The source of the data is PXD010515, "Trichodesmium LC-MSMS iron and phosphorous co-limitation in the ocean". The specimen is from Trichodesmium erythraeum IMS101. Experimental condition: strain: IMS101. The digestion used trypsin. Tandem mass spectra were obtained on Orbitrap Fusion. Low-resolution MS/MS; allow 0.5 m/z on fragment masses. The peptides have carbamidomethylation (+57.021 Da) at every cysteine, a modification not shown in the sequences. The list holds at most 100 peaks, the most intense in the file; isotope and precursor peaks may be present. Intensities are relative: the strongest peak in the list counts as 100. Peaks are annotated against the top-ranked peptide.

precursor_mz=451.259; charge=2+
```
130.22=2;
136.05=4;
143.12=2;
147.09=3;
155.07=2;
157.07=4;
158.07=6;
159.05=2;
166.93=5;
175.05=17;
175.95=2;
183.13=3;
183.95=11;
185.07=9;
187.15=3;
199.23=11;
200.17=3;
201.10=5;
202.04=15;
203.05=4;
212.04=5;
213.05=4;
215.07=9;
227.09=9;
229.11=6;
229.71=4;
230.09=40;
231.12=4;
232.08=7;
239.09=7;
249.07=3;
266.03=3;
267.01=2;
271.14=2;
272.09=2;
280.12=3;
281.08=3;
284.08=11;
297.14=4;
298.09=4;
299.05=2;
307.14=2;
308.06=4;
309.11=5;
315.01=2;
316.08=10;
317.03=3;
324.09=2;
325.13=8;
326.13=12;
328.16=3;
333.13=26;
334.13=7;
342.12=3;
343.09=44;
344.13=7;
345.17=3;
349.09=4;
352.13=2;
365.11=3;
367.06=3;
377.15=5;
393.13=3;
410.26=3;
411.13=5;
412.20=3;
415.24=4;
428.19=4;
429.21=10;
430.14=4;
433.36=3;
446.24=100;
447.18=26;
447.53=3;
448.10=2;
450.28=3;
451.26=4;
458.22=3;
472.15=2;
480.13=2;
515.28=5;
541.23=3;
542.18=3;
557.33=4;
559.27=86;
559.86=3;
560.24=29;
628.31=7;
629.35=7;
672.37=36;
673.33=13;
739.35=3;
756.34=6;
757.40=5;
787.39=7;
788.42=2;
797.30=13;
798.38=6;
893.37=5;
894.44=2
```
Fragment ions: y1 at 175.05, y2 at 232.08, y3 at 333.13, y4 at 446.24, y5 at 559.27, y6 at 672.37, y7 at 787.39, b2 at 230.09, b3 at 343.09, y1-H2O at 157.07, y1-NH3 at 158.07, y2-NH3 at 215.07, y3-NH3 at 316.08, y4-NH3 at 429.21, b2-H2O at 212.04, b3-H2O at 325.13, b3-NH3 at 326.13, a2 at 202.04, y4-NH3 isotope at 430.14, y4 isotope at 447.18, y6 isotope at 673.33, y7 isotope at 788.42
Assignment: NDLILTGR (0.99)
Modifications: none; Formula: C38H68N12O13; Calculated mass: 900.5029 Da; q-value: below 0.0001; Taxon: Trichodesmium erythraeum